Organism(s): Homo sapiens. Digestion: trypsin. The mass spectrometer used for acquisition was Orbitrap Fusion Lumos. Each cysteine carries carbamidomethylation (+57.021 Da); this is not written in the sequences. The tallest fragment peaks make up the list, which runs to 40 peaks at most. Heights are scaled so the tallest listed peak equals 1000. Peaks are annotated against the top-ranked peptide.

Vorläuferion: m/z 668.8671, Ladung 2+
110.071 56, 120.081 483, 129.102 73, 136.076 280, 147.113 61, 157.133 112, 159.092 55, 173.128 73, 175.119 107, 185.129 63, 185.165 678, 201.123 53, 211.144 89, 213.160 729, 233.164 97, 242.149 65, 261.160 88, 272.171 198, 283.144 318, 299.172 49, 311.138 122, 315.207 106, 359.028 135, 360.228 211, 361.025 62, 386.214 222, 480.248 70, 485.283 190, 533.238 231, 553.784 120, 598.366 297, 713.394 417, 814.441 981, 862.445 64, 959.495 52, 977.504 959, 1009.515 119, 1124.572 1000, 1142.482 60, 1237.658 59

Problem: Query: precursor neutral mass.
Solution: Evaluating 2 × (m/z − 1.00728) gives 1335.720 Da.

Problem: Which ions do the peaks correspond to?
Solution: 175.119 -> y1 +R, 272.171 -> y2 +P, 386.214 -> y3 +N, 485.283 -> y4 +V, 598.366 -> y5 +L, 713.394 -> y6 +D, 814.441 -> y7 +T, 977.504 -> y8 +Y, 1124.572 -> y9 +F, 1237.658 -> y10 +L, 213.160 -> b2 +VL, 360.228 -> b3 +F, 959.495 -> y8-18, 480.248 -> y8-18^2, 553.784 -> y9-18^2, 185.165 -> a2, 233.164 -> internal LF-28, 261.160 -> internal LF, 283.144 -> internal FY-28, 311.138 -> internal FY, 120.081 -> immonium F, 136.076 -> immonium Y

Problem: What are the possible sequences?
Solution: VLFYTDLVNPR
Reliability: confident, 99%